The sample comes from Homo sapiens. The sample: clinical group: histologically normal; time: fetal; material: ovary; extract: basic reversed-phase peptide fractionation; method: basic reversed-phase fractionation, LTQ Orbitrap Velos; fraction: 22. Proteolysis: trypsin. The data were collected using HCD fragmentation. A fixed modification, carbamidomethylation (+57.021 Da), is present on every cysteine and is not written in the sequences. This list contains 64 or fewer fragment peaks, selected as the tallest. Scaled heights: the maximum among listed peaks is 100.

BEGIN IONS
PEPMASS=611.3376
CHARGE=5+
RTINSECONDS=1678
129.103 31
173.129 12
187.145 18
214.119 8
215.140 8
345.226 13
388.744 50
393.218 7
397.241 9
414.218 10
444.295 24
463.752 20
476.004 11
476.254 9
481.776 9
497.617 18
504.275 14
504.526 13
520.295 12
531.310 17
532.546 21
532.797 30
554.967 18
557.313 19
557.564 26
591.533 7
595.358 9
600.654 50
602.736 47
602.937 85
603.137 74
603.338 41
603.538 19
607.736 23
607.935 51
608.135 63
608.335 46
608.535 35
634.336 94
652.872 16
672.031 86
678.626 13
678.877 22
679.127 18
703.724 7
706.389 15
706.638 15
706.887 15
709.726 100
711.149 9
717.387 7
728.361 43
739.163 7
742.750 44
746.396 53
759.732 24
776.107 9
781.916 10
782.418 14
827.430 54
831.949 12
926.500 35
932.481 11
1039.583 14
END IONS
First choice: (carb)-GLQKEEVVLLTHGDSVDKVADGFKVVAR, 99%
Mods: carbamylation on the N-terminus | Calculated monoisotopic mass: 3051.6353 Da | Error: +5.3 ppm | Matched intensity: 62% | Neutral mass: 3051.652 Da | Order not shown by the fragments: G1-L2, Q3-E6, G13-D14, S15-V16, A20-D21, G22-K24, V26-R28
Peak annotations:
ion	m/z
int. LT-CO	187.145
b2	214.119
int. LT	215.140
y3	345.226
y7²⁺	388.744
y11³⁺	397.241
b7²⁺	414.218
y4	444.295
b8²⁺	463.752
y9²⁺	481.776
y14³⁺	497.617
b9²⁺	520.295
y10²⁺	531.310
y16³⁺	554.967
y11²⁺	595.358
y17³⁺	600.654
parent-H2O⁵⁺	607.736
parent-NH3⁵⁺	607.935
parent-NH3⁵⁺ isotope	608.135
parent-NH3⁵⁺ 2nd isotope	608.335
parent-NH3⁵⁺ 3rd isotope	608.535
y18³⁺	634.336
y12²⁺	652.872
y19³⁺	672.031
y20³⁺	709.726
b6	728.361
y21³⁺	742.750
b21³⁺	759.732
b14²⁺	781.916
b14²⁺ isotope	782.418
b7	827.430
y16²⁺	831.949
b8	926.500
b17²⁺	932.481
b9	1039.583